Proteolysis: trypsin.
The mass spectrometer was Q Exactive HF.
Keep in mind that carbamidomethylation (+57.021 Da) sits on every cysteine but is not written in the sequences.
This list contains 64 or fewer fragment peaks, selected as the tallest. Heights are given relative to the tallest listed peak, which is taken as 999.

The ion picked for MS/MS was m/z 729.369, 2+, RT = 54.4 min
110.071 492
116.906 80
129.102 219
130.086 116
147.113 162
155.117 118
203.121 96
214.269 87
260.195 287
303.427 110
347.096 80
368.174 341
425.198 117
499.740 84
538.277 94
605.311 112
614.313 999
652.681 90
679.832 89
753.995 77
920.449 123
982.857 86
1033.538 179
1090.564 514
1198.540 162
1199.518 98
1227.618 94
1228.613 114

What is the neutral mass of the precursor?
(m/z − 1.00728) × 2 = 1456.723 Da.

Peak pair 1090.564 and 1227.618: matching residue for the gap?
Taking the difference yields 137.054, in agreement with histidine (H), residue mass 137.059.

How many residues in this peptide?
Residues: 13.

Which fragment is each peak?
147.113 -> y1 +K | 260.195 -> y2 +L | 920.449 -> y8 | 1033.538 -> y9 +L | 1090.564 -> y10 +G | 1227.618 -> y11 +H | 614.313 -> y11++ | 679.832 -> y12++ +M | 368.174 -> b3 +VMH | 425.198 -> b4 +G | 538.277 -> b5 +L | 499.740 -> b9++ | 1198.540 -> b11 +AE | 129.102 -> y1-H2O | 130.086 -> y1-NH3 | 605.311 -> y11-H2O++ | 203.121 -> a2 | 110.071 -> H immonium | 1228.613 -> y11 iso1

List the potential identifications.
{"VMHGLETTEAELK": "very strong"}

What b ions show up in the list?
b3, b4, b5, b9 and b11.